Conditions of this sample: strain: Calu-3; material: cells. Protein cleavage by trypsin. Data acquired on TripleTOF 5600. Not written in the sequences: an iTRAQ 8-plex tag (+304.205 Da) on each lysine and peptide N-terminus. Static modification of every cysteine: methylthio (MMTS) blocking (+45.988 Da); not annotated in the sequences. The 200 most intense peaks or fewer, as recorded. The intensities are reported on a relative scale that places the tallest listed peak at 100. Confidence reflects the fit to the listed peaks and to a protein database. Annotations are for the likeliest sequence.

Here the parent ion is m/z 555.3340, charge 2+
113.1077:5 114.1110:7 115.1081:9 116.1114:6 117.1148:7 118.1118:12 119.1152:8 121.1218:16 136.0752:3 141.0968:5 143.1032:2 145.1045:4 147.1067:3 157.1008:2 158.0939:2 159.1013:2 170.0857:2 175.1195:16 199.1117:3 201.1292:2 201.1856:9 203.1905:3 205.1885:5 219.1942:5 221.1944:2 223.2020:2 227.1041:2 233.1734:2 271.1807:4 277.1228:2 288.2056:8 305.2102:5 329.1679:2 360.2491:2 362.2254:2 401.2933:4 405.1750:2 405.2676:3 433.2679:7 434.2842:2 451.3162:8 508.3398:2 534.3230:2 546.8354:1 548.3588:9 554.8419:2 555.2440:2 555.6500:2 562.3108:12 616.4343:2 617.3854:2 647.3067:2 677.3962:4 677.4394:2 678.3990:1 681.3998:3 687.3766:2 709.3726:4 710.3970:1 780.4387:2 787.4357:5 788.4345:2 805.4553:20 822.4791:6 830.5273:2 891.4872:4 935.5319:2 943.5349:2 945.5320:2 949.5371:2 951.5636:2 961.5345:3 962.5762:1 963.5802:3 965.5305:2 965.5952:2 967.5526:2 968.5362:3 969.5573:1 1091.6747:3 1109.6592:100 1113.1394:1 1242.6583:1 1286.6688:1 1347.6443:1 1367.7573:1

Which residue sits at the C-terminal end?
The residue is arginine (R).

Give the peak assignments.
175.1195	y1+ +R
288.2056	y2+ +L
401.2933	y3+ +L
548.3588	y4+ +F
677.3962	y5+ +E
433.2679	b2+ +GA
562.3108	b3+ +E
709.3726	b4+ +F
822.4791	b5+ +L
935.5319	b6+ +L
158.0939	y1-NH3+
271.1807	y2-NH3+
534.3230	a3+
1109.6592	precursor+
305.2102	whole tag
113.1077	tag reporter
114.1110	tag reporter
115.1081	tag reporter
116.1114	tag reporter
117.1148	tag reporter
118.1118	tag reporter
119.1152	tag reporter
121.1218	tag reporter
678.3990	y5+ iso1

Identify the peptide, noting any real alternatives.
{"GAEFLLR": "95%"}

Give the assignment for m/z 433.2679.
Assignment for m/z 433.2679: b2+, i.e. the first 2 residues (GA), charge 1+.